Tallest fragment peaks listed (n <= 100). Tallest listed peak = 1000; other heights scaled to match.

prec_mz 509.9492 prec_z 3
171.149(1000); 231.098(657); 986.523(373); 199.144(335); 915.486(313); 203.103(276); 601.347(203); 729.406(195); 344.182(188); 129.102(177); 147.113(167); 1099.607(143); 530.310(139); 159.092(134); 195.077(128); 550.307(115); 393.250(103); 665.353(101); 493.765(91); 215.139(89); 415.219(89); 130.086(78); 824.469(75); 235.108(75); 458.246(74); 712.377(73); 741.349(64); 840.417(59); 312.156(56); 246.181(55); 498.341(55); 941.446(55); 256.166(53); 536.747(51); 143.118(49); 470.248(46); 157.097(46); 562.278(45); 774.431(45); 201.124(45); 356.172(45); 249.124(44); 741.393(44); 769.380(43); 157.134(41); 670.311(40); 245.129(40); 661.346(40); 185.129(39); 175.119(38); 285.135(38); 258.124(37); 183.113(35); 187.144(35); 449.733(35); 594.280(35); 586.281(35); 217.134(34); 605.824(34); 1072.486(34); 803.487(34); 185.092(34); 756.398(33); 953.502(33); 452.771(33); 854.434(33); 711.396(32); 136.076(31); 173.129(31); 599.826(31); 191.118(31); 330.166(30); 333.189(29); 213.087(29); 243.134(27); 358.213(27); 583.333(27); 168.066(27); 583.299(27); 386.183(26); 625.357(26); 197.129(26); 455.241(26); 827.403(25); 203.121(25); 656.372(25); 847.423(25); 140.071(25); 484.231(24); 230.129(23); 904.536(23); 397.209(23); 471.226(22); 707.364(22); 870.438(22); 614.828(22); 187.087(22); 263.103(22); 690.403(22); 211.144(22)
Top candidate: VVTEIAWQAHFVK (99%)
PTMs: none
Molecular formula: C73H110N18O18
Precursor error: +0.8 ppm
Explained intensity: 73%
Bond coverage: 11 of 12
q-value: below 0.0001
Measured neutral mass: 1526.826 Da
Ion assignments: 129.102 (y1-H2O); 130.086 (y1-NH3); 147.113 (y1); 157.134 (IA-CO internal); 159.092 (W immonium); 171.149 (a2); 173.129 (VT-CO internal); 183.113 (VT-H2O internal); 185.129 (IA internal); 197.129 (y3²⁺); 199.144 (b2); 201.124 (VT internal); 203.103 (TE-CO internal); 213.087 (TE-H2O internal); 215.139 (EI-CO internal); 230.129 (AW-CO internal); 231.098 (TE internal); 243.134 (EI internal); 246.181 (y2); 258.124 (AW internal); 285.135 (HF internal); 312.156 (VTE-H2O internal); 330.166 (VTE internal); 344.182 (TEI internal); 356.172 (AHF internal); 386.183 (AWQ internal); 393.250 (y3); 415.219 (TEIA internal); 449.733 (y7-NH3²⁺); 455.241 (AHFV internal); 458.246 (y7²⁺); 484.231 (QAHF internal); 493.765 (y8²⁺); 530.310 (y4); 550.307 (y9²⁺); 601.347 (y5); 605.824 (y10-H2O²⁺); 614.828 (y10²⁺); 665.353 (y11²⁺); 712.377 (y6-NH3); 729.406 (y6); 915.486 (y7); 986.523 (y8); 1099.607 (y9)

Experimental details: Organisms in this study: Sulfurospirillum multivorans and Sulfurospirillum cavolei NBRC 109482. Cells lysed by bead mill; crude extract run briefly into SDS gel, band excised, reduced, alkylated, trypsin digested, ZipTip desalted; nano-LC C18 90 min gradient, Orbitrap Fusion DDA with HCD. Conditions of this sample: material: cells; extract: crude extract, short SDS gel cleanup. Protease: trypsin. Recorded with HCD fragmentation (instrument: Orbitrap Fusion).